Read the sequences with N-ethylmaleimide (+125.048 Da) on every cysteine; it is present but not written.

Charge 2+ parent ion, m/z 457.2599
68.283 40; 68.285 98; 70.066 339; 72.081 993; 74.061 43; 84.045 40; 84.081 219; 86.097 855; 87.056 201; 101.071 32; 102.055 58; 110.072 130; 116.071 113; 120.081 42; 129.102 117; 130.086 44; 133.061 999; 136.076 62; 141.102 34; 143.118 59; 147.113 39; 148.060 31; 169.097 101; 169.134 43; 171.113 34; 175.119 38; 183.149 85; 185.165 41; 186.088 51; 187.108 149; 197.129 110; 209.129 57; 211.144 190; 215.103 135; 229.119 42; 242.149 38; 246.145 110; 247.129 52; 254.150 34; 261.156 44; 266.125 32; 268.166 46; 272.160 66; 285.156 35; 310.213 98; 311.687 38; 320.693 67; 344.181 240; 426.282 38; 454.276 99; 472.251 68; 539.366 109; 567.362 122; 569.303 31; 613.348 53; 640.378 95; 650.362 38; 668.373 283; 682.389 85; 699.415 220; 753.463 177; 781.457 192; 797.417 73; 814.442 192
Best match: VDTRPVIN
Est. probability: 99%
Modified residues: none
Chemical formula: C39H68N12O13
Calculated mass: 912.5029 Da
Precursor mass error: +2.6 ppm
Cleavages seen: 6 of 7
Protein match: Na(+)/H(+) exchange regulatory cofactor-like protein nrfl-1 (nrfl-1, G5EDM4)
Organism: Caenorhabditis elegans
Measured neutral mass: 912.505 Da
Termini: one end was not made by the enzyme
Residues the ladder does not order: T3-R4
Assignments: P immonium (70.07) | V immonium (72.08) | T immonium (74.06) | L/I immonium (86.10) | N immonium (87.06) | y1 (133.06) | int(PV-CO) (169.13) | a2 (187.11) | int(PV) (197.13) | b2 (215.10) | y2-NH3 (229.12) | y2 (246.15) | b5++ (285.16) | int(PVI) (310.21) | int(TRPV) (454.28) | b4 (472.25) | b5 (569.30) | a6 (640.38) | b6-H2O (650.36) | b6 (668.37) | y6-NH3 (682.39) | y6 (699.42) | a7 (753.46) | b7 (781.46) | y7-NH3 (797.42) | y7 (814.44)

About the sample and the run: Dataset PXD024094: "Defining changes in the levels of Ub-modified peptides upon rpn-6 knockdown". In terms of species, the sample is from Caenorhabditis elegans. Recorded for this sample: material: whole worms; genotype: wild type; time: day 5 of adulthood; extract: diGly (K-ε-GG) peptide enrichment; treatment: vector RNAi (control). Protease for the digest: trypsin. Fragmentation by HCD; spectra measured on Q Exactive HF.